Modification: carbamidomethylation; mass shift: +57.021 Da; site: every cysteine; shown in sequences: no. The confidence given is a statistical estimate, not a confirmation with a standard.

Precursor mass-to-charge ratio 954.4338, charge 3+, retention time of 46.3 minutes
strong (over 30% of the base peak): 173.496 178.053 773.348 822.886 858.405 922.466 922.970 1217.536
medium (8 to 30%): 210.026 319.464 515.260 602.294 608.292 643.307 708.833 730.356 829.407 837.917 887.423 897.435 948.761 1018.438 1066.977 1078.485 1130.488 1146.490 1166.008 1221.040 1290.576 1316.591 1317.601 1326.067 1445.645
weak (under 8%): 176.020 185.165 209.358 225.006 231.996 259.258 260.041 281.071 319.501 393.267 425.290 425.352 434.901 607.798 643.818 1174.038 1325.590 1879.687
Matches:
  LVAHFAEHHGDAMEVAQCQQSPNER, probability 99%
Mods: only the fixed ones
Calculated mass: 2860.2769 Da
Explained intensity: 44%
Bonds covered: 12 of 24
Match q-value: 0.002
Ion assignments: y4 at 515.260 | y5 at 602.294 | y6 at 730.356 | y7 at 858.405 | y8 at 1018.438 | y9 at 1146.490 | y10 at 1217.536 | y11 at 1316.591 | y12 at 1445.645 | y21²⁺ at 1221.040 | b11²⁺ at 607.798 | b12²⁺ at 643.307 | b13²⁺ at 708.833 | b14²⁺ at 773.348 | b15²⁺ at 822.886 | b20²⁺ at 1130.488 | b21²⁺ at 1174.038 | a2 at 185.165 | parent-NH3³⁺ at 948.761 | y11 13C at 1317.601

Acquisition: The protease used was trypsin. The experiment used HCD for fragmentation.